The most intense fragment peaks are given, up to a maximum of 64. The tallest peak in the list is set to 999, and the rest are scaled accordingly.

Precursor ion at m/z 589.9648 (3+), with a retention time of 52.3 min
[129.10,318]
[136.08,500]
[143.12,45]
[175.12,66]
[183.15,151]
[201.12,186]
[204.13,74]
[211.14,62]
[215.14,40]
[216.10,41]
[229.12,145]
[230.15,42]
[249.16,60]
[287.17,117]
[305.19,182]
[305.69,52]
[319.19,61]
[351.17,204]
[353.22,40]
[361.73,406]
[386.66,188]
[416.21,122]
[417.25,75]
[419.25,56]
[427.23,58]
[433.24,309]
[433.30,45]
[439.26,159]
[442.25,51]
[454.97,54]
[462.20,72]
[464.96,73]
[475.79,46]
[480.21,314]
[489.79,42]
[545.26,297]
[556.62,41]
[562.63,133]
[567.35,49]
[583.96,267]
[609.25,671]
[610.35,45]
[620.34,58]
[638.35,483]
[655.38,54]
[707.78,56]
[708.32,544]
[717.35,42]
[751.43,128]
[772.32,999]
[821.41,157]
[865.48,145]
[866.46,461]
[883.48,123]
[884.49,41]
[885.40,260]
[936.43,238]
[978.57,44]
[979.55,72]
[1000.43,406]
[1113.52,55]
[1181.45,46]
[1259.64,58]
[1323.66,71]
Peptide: QSTKPIIDLYEEM[Oxidation]GK - 0.99
Modifications: oxidation on M13
Calculated mass: 1766.8761 Da
Precursor mass error: -2.0 ppm
Matched intensity: 83%
Bond coverage: 10 of 14
Organism: Homo sapiens
Neutral mass: 1766.873 Da
Residues whose order the peaks leave open: Q1-S2, T3-K4, P5-I6, G14-K15
Interpreted peaks: y6 at 772.32; y5 at 609.25; y6-CH4SO at 708.32; Y immonium at 136.08; b6-NH3 at 638.35; b8-NH3 at 866.46; y8 at 1000.43; y1-H2O at 129.10; y4 at 480.21; b8-H2O++ at 433.24; y5-CH4SO at 545.26; parent-H2O+++ at 583.96; y7 at 885.40; y8-CH4SO at 936.43; y3 at 351.17; y6++ at 386.66; ID-CO internal at 201.12; PIID internal at 439.26; y7-CH4SO at 821.41; PI-CO internal at 183.15; ID internal at 229.12; b8-H2O at 865.48; b7-NH3 at 751.43; b8 at 883.48; y4-CH4SO at 416.21; y3-CH4SO at 287.17; y2 at 204.13; y4-H2O at 462.20; b9-NH3 at 979.55; y11 at 1323.66; PI internal at 211.14; b6-H2O++ at 319.19; y11-CH4SO at 1259.64; b4-H2O at 427.23; y9 at 1113.52; b6 at 655.38; b8++ at 442.25; b9-H2O at 978.57; TK internal at 230.15; b9-H2O++ at 489.79; b2 at 216.10

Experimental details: organism=Homo sapiens. Frag. method: HCD.